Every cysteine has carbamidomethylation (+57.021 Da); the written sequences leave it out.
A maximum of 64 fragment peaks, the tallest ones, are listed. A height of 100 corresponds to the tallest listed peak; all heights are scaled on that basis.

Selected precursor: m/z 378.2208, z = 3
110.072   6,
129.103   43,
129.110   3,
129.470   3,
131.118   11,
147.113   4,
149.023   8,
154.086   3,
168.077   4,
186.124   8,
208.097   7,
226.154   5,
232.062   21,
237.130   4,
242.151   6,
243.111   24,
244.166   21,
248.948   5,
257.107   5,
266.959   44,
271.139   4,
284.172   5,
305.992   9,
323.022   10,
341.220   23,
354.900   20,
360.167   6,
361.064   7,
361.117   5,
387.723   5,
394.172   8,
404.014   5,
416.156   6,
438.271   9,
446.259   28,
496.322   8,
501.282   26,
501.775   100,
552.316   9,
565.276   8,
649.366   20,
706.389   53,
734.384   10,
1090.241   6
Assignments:
147.113: y1 +K
244.166: y2 +P
341.220: y3 +P
438.271: y4 +P
552.316: y6 +GG
649.366: y7 +P
706.389: y8 +G
446.259: y10²⁺ +GK
242.151: b2 +LQ
129.103: y1-H2O
226.154: y2-H2O
501.775: y11-NH3²⁺
387.723: b9-H2O²⁺
186.124: int. GK
Top hit: LQGKGPGGPPPK, 99%
Modified residues: none
Formula: C51H85N15O14
Precursor error: +0.5 ppm
Matched intensity: 53%
Bonds covered: 8 of 11
Order not shown by the fragments: L1-Q2, G3-K4

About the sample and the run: The biological source of the sample is Homo sapiens. Cleavage enzyme: trypsin. Fragmented by HCD.